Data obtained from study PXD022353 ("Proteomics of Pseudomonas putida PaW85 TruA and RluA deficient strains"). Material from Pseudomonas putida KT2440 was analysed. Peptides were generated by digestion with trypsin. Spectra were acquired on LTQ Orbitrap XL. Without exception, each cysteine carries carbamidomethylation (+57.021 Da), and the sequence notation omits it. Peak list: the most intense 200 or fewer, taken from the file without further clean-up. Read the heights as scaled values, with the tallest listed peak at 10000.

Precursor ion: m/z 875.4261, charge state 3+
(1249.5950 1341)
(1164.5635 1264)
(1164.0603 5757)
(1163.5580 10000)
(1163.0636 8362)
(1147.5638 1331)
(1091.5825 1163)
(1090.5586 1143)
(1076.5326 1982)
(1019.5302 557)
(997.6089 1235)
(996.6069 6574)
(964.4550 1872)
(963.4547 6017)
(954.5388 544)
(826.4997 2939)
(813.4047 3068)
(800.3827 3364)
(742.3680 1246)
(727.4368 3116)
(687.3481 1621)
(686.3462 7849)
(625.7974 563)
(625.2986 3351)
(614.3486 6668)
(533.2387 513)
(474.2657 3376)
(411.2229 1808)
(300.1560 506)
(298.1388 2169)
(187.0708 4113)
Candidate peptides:
1) DALPAEILDEHCLAIYNPDGELR, 0.90
Elemental formula: C114H178N30O39S | Calculated monoisotopic mass: 2623.2588 Da | Error: -0.9 ppm | Share of listed intensity explained: 68% | Organism: Pseudomonas putida
Peak identities: 474.2657 y4, 686.3462 y6 +PD, 800.3827 y7 +N, 963.4547 y8 +Y, 1076.5326 y9 +I, 1147.5638 y10 +A, 1163.0636 y20^2, 813.4047 y21^3 +L, 187.0708 b2 +DA, 300.1560 b3 +L, 298.1388 int(PAE), 411.2229 int(LPAE), 687.3481 y6+i, 964.4550 y8+i, 1163.5580 y20^2+i, 1164.0603 y20^2+2i, 1164.5635 y20^2+3i